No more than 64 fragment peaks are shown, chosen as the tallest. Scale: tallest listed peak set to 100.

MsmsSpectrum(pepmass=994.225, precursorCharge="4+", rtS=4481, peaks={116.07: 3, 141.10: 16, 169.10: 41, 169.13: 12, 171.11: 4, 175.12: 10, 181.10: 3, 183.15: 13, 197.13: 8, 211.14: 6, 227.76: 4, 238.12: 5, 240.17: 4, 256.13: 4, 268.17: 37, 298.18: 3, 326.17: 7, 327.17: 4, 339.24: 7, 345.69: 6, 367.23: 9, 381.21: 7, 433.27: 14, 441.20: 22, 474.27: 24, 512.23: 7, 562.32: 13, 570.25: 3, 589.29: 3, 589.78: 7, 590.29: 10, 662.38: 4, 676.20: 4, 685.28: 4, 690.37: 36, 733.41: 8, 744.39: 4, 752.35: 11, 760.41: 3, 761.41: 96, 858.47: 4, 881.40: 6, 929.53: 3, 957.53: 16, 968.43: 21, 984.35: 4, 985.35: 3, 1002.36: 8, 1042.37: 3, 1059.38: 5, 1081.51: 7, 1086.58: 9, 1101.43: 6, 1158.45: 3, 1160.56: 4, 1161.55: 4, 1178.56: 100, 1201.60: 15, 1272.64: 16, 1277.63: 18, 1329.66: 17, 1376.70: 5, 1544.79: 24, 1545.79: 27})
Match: (tmtpro)-QEQAPVEDAGPTGANEDDSDVPAVVPLSEYDAVER 0.99
Calculated monoisotopic mass: 3972.8673 Da
Bonds covered: 21 of 34
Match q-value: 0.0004
Protein: A-kinase anchor protein 12 (AKAP12, Q02952)
Position in protein: 823-857
Protein's organism: Homo sapiens
Precursor neutral mass: 3972.871 Da
Order taken from the database: P11-V21, P22-A23, A32-E34
Ion assignments: {"175.12": "y1", "474.27": "y4", "589.29": "y5", "752.35": "y6", "881.40": "y7", "441.20": "y7++", "968.43": "y8", "1081.51": "y9", "1178.56": "y10", "589.78": "y10++", "1277.63": "y11", "1376.70": "y12", "1544.79": "y14", "433.27": "b1", "562.32": "b2", "690.37": "b3", "761.41": "b4", "858.47": "b5", "957.53": "b6", "1086.58": "b7", "1201.60": "b8", "1272.64": "b9", "1329.66": "b10", "1160.56": "y10-H2O", "1161.55": "y10-NH3", "744.39": "b4-NH3", "662.38": "a3", "733.41": "a4", "929.53": "a6", "141.10": "int. AP-CO", "169.10": "int. AP", "169.13": "int. PV-CO", "171.11": "int. AV", "183.15": "int. PL-CO", "197.13": "int. PV", "211.14": "int. PL", "238.12": "int. GPT-H2O", "256.13": "int. GPT", "268.17": "int. APV", "298.18": "int. PLS", "326.17": "int. PVE", "327.17": "int. AGPT", "367.23": "int. VPAV", "512.23": "int. PVEDA", "570.25": "int. PTGANE", "590.29": "y10++ M+1", "1545.79": "y14 M+1"}

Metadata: The sample derives from Homo sapiens. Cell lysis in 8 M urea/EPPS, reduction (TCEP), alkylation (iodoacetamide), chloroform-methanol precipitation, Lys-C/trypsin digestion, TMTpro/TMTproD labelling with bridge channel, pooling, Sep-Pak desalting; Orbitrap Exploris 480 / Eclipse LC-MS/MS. Sample details: material: cells. The proteins had been digested by trypsin. Dissociation method: HCD.